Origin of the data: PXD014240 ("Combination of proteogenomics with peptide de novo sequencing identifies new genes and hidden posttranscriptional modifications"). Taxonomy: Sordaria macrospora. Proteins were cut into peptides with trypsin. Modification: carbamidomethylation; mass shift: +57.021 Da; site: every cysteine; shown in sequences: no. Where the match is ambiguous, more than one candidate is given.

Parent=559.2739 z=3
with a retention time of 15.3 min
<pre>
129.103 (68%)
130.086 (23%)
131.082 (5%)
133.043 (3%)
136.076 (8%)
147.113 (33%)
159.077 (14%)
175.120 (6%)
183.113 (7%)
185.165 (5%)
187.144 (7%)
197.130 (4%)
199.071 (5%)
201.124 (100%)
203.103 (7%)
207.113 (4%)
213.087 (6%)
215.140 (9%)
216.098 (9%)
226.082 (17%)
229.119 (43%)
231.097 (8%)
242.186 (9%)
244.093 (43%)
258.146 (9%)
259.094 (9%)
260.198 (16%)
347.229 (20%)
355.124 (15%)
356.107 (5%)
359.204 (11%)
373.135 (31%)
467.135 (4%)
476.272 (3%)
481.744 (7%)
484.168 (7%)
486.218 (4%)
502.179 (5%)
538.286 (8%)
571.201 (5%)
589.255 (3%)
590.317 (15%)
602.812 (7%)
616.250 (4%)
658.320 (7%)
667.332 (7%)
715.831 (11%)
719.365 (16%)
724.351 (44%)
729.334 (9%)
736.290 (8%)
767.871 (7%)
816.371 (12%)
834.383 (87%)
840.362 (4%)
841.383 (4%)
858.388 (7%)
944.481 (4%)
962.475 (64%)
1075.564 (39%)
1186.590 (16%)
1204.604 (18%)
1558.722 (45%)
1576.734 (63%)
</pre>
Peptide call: VENEELKDENESLK
Confidence in the match: 99%
Next best: nothing close
PTMs: none
Molecular formula: C69H114N18O30
Calculated monoisotopic mass: 1674.7948 Da
Precursor error: +3.0 ppm
Residues the ladder does not order: none
Peak assignments: 129.103 y1-18 | 130.086 y1-17 | 147.113 y1 | 201.124 a2 | 216.098 int. EN-28 | 226.082 int. EN-18 | 229.119 b2 | 231.097 int. EE-28 | 242.186 y2-18 | 244.093 int. EN | 259.094 int. EE | 260.198 y2 | 347.229 y3 | 355.124 int. ENE-18 | 373.135 int. ENE | 476.272 y4 | 481.744 y8(2+) | 486.218 int. NEEL | 502.179 int. ENEE | 538.286 y9(2+) | 590.317 y5 | 602.812 y10(2+) | 658.320 y11-18(2+) | 667.332 y11(2+) | 715.831 y12-17(2+) | 719.365 y6 | 724.351 y12(2+) | 816.371 y7-18 | 834.383 y7 | 962.475 y8 | 1075.564 y9 | 1186.590 y10-18 | 1204.604 y10 | 1558.722 y13-18 | 1576.734 y13